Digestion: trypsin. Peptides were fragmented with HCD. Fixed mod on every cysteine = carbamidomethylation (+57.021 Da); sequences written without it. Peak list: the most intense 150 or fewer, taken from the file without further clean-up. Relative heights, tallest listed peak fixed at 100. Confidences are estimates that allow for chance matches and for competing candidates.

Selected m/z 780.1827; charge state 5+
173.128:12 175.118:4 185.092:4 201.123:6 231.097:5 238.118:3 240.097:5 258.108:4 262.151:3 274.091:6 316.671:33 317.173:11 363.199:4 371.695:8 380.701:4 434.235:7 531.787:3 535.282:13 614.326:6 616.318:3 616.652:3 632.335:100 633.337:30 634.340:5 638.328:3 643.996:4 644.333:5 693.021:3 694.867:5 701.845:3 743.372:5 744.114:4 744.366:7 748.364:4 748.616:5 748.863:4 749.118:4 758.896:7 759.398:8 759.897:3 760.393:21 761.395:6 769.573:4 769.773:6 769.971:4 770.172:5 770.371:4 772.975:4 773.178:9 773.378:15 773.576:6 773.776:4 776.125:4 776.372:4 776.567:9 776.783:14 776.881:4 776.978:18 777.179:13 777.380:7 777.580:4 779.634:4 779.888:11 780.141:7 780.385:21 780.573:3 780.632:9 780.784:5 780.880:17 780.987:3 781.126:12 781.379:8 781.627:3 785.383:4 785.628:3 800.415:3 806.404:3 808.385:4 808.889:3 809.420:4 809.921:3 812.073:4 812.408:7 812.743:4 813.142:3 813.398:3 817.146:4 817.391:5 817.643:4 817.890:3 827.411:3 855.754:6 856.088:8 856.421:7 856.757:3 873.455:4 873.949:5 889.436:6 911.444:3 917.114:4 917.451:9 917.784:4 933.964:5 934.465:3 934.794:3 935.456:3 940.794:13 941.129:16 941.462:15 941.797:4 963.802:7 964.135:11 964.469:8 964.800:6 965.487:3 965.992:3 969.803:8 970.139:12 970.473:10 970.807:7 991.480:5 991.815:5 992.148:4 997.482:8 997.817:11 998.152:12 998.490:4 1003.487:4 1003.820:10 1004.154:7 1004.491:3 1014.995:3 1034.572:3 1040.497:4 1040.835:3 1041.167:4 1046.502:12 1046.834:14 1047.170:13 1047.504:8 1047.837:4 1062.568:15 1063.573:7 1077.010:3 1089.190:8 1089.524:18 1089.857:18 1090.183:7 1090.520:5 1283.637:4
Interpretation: TVATTRPTPHPTGAQTQTTFTTHMPSASTEQPTATSR - 99%
Modified residues: none; Backbone bonds with an ion: 20 of 36; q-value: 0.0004; Measured neutral mass: 3895.877 Da; Order taken from the database: T1-V2, A3-H10, P11-A14, T19-H23, P25-S26
Peaks accounted for: 173.13 = a2, 175.12 = y1, 185.09 = internal-PS, 201.12 = b2, 231.10 = internal-TE, 240.10 = internal-EQ-H2O, 258.11 = internal-EQ, 262.15 = y2, 316.67 = y6++, 317.17 = y6++ iso1, 363.20 = y3, 371.70 = y7-H2O++, 380.70 = y7++, 434.24 = y4, 531.79 = b10++, 535.28 = y5, 614.33 = y6-H2O, 616.32 = b18+++, 616.65 = b18+++ iso1, 632.34 = y6, 633.34 = y6 iso1, 634.34 = y6 iso2, 694.87 = b14++, 743.37 = y7-NH3, 758.90 = b15++, 759.40 = b15++ iso1, 759.90 = b15++ iso2, 760.39 = y7, 761.40 = y7 iso1, 776.78 = precursor-NH3^5, 776.98 = precursor-NH3^5 iso1, 777.18 = precursor-NH3^5 iso2, 777.38 = precursor-NH3^5 iso3, 800.42 = b16-H2O++, 809.42 = b16++, 809.92 = b16++ iso1, 812.07 = b23+++, 812.41 = b23+++ iso1, 812.74 = b23+++ iso2, 855.75 = b24+++, 856.09 = b24+++ iso1, 856.42 = b24+++ iso2, 856.76 = b24+++ iso3, 873.46 = b17++, 873.95 = b17++ iso1, 889.44 = y8, 917.11 = b26+++, 917.45 = b26+++ iso1, 917.78 = b26+++ iso2, 940.79 = b27+++, 941.13 = b27+++ iso1, 941.46 = b27+++ iso2, 941.80 = b27+++ iso3, 965.49 = b19-H2O++, 965.99 = b19-H2O++ iso1, 969.80 = b28+++, 970.14 = b28+++ iso1, 970.47 = b28+++ iso2, 970.81 = b28+++ iso3, 1003.49 = b29+++, 1003.82 = b29+++ iso1, 1004.15 = b29+++ iso2, 1004.49 = b29+++ iso3, 1034.57 = a10, 1046.50 = b30+++, 1046.83 = b30+++ iso1, 1047.17 = b30+++ iso2, 1047.50 = b30+++ iso3, 1062.57 = b10, 1063.57 = b10 iso1, 1089.19 = b31+++, 1089.52 = b31+++ iso1, 1089.86 = b31+++ iso2, 1090.18 = b31+++ iso3